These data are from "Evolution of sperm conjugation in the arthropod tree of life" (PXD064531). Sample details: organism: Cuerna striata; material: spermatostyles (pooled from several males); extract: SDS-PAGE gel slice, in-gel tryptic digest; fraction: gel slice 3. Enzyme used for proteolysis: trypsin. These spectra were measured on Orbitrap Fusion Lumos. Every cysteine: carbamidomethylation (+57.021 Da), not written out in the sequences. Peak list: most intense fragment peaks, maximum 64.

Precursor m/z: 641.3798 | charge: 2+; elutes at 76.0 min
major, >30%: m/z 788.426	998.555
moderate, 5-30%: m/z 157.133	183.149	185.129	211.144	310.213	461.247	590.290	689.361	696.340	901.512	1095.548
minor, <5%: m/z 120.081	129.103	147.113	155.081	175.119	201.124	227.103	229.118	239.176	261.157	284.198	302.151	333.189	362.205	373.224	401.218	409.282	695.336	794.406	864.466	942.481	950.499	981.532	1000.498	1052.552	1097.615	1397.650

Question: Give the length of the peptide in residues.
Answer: 12 residues long.

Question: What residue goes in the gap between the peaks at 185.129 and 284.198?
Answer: The residue mass of valine (V) is 99.068, which matches the gap of 99.069.

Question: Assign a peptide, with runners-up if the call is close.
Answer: ALVPIVVEQTGR
Conf.: high, 99%

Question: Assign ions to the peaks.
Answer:
  157.133 a(2)
  175.119 y(1)
  183.149 int. PI-CO
  185.129 b(2)
  201.124 int. VE-CO
  211.144 int. PI
  229.118 int. VE
  284.198 b(3)
  310.213 int. LVP
  333.189 y(3)
  409.282 int. VPIV
  461.247 y(4)
  590.290 y(5)
  689.361 y(6)
  788.426 y(7)
  901.512 y(8)
  981.532 y(9)-NH3
  998.555 y(9)

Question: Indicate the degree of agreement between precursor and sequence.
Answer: The theoretical m/z is 641.3799, which gives an error of -0.1 ppm.

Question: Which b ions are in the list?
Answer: b2 and b3.

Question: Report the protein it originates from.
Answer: ATP-dependent Clp protease proteolytic subunit (g.15580, A0A1B6EX21, Cuerna arida), residues 31 to 42.